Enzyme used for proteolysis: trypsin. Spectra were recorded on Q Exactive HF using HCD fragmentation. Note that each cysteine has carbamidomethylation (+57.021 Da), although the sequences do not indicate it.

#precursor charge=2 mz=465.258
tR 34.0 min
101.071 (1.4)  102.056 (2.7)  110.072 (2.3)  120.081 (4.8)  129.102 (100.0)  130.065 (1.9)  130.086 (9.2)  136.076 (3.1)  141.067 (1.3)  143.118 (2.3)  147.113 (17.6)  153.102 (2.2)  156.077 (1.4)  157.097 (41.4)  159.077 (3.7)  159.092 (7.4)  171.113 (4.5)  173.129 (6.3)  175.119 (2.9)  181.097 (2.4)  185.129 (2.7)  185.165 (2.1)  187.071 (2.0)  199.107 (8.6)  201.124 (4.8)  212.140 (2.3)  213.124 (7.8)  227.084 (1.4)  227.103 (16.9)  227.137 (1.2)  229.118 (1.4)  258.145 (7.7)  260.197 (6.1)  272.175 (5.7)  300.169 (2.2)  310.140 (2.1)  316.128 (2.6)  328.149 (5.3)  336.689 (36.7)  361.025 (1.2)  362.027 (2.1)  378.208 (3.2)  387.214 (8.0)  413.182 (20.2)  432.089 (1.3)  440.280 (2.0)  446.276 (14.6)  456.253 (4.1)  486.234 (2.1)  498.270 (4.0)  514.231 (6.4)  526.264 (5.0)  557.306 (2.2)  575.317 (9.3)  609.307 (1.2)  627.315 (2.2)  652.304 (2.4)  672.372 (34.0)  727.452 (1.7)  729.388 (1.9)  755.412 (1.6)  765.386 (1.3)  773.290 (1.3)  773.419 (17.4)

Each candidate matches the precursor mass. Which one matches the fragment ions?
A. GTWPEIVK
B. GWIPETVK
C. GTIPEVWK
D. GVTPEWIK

D
The b and y ion matches total 2 for A, 1 for B, 2 for C and 10 for D.

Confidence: 0.99
Assigned peaks: 129.102 -> a2+ | 157.097 -> b2+ | 336.689 -> y5++ | 672.372 -> y5+ | 413.182 -> int PEW | 147.113 -> y1+ | 773.419 -> y6+ | 227.103 -> int PE | 446.276 -> y3+ | 575.317 -> y4+ | 130.086 -> y1-NH3+ | 199.107 -> int TP | 387.214 -> y6++ | 258.145 -> b3+ | 159.092 -> imm. W | 514.231 -> int TPEW | 173.129 -> int VT-CO | 260.197 -> y2+ | 272.175 -> int WI-CO | 328.149 -> int TPE | 526.264 -> int PEWI | 201.124 -> int VT | 171.113 -> int TP-CO | 456.253 -> prec-H2O++ | 378.208 -> y6-H2O++ | 102.056 -> imm. E | 316.128 -> int EW | 181.097 -> int TP-H2O | 652.304 -> b6-H2O+ | 557.306 -> y4-H2O+ | 300.169 -> int WI | 310.140 -> int TPE-H2O | 755.412 -> y6-H2O+ | 765.386 -> b7-H2O+